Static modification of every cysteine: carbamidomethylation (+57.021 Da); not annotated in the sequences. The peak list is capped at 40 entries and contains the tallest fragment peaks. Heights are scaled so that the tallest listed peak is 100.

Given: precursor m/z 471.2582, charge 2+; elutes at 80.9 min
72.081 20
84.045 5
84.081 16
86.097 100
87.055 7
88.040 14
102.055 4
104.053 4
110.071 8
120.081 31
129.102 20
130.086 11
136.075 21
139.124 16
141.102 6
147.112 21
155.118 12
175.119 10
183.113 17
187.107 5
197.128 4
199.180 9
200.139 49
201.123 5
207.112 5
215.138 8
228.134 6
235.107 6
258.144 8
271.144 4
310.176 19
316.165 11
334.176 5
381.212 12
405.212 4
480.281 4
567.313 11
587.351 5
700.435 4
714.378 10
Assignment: NLFSVAYK (confident, 99%)
Mods: none
Taxon: Schistosoma mansoni
Measured neutral mass: 940.502 Da
Residues whose order the peaks leave open: N1-L2
Fragment assignments: 72.081 [immonium V]; 84.081 [immonium K-NH3]; 86.097 [immonium L/I]; 87.055 [a1]; 120.081 [immonium F]; 129.102 [y1-H2O]; 130.086 [y1-NH3]; 136.075 [immonium Y]; 147.112 [y1]; 187.107 [int(SV)]; 200.139 [a2]; 207.112 [int(FS-CO)]; 228.134 [b2]; 235.107 [int(FS)]; 258.144 [int(SVA)]; 310.176 [y2]; 316.165 [int(FSV-H2O)]; 334.176 [int(FSV)]; 381.212 [y3]; 405.212 [int(FSVA)]; 480.281 [y4]; 567.313 [y5]; 714.378 [y6]

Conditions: The sample was taken from Schistosoma mansoni. Conditions of this sample: material: male head; time: adult, 45 days after mouse infection; sex: male. Protease: trypsin.